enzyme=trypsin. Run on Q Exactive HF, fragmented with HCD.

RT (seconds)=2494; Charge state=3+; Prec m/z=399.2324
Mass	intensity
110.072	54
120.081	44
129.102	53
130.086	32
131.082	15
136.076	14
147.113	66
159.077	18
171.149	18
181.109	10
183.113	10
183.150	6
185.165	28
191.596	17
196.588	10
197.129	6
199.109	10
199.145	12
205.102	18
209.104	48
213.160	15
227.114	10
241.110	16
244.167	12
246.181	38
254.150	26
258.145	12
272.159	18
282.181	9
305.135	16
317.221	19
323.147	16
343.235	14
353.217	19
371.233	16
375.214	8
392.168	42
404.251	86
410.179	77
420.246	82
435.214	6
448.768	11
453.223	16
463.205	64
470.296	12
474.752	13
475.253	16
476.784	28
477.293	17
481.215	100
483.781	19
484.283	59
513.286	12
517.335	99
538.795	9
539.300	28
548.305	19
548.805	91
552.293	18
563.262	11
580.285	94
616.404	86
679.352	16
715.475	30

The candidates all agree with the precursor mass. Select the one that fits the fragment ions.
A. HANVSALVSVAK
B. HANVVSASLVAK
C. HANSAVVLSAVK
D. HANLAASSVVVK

It's C: HANSAVVLSAVK.

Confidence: 0.99
Peak labels:
481.215 b5
517.335 y5
580.285 b6
404.251 y4
616.404 y6
410.179 b4
147.113 y1
463.205 b5-18
110.072 imm H
129.102 y1-18
209.104 b2
392.168 b4-18
246.181 y2
130.086 y1-17
715.475 y7
185.165 int(VL-28)
254.150 int(LSA-18)
317.221 y3
552.293 a6
171.149 int(VV-28)
272.159 int(LSA)
159.077 int(SA)
305.135 b3-18
241.110 b5^2
453.223 a5
679.352 b7
323.147 b3
213.160 int(VL)
131.082 int(SA-28)
258.145 int(SAV)
199.145 int(VV)
563.262 b6-17
196.588 b4-18^2
181.109 a2